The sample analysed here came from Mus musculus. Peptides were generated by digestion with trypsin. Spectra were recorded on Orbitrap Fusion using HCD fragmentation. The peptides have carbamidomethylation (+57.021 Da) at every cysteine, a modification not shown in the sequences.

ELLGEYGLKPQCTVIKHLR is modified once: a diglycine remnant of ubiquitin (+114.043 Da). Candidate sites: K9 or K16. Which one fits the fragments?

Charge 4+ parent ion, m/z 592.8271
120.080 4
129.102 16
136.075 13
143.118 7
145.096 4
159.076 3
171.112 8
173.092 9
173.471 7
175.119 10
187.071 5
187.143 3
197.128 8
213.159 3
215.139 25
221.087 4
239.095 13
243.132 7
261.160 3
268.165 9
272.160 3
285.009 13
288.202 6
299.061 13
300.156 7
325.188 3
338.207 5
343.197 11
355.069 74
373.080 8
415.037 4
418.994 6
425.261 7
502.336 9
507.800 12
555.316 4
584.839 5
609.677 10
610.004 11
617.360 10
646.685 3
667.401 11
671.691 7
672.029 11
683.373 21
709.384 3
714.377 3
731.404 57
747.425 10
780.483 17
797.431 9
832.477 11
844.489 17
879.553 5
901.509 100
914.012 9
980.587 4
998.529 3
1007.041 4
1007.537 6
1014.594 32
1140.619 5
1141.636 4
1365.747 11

The site that agrees with y10 2+ at 683.373, y5 at 780.483 and y10 at 1365.747 is K16 and not K9. The site is K16, and the peptide is written ELLGEYGLKPQCTVIK(+114.04)HLR.

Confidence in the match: 99%
Annotation: 175.119 = y1, 288.202 = y2, 425.261 = y3, 667.401 = y4, 780.483 = y5, 879.553 = y6, 980.587 = y7, 1140.619 = y8, 1365.747 = y10, 683.373 = y10 2+, 747.425 = y11 2+, 832.477 = y13 2+, 555.316 = y13 3+, 914.012 = y14 2+, 609.677 = y14 3+, 1007.041 = y16 2+, 671.691 = y16 3+, 709.384 = y17 3+, 243.132 = b2, 998.529 = y16-NH3 2+, 338.207 = b3-H2O, 215.139 = a2, 300.156 = internal LGE, 136.075 = imm Y, 672.029 = y16 3+ isotope, 1007.537 = y16 2+ isotope